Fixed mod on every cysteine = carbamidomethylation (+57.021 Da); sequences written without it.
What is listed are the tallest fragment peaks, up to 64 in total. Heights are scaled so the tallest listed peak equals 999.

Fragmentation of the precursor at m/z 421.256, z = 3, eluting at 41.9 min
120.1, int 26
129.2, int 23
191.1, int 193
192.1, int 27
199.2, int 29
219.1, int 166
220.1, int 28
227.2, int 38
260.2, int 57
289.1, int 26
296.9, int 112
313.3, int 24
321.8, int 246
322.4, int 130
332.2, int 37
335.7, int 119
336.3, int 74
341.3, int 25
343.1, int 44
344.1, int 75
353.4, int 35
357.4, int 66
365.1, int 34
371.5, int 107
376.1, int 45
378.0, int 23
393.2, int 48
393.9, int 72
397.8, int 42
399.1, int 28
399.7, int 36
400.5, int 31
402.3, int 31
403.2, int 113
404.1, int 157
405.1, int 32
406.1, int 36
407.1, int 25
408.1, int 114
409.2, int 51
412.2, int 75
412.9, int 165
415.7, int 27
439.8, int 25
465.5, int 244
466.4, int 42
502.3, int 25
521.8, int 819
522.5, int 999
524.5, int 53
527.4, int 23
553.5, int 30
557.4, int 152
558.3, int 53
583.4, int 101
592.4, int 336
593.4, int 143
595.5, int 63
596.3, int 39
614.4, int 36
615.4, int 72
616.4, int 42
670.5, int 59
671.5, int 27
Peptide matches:
#1 TLKDVIALNFK (99%)
Elemental formula: C59H100N14O16
Theoretical neutral mass: 1260.7442 Da
Explained intensity: 21%
Backbone bonds with an ion: 5 of 10
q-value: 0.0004
Observed mass: 1260.746 Da
Peak assignments:
  408.1 y3
  592.4 y5
  296.9 y5(2+)
  403.2 y7(2+)
  557.4 b5
  670.5 b6
  335.7 b6(2+)
  371.5 b7(2+)
  120.1 immonium F
  593.4 y5 isotope
  671.5 b6 isotope

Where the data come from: Recorded with CID fragmentation (instrument: Orbitrap Fusion ETD). MS2 resolution: low (0.5 m/z tolerance). The sample consists of synthetic peptides.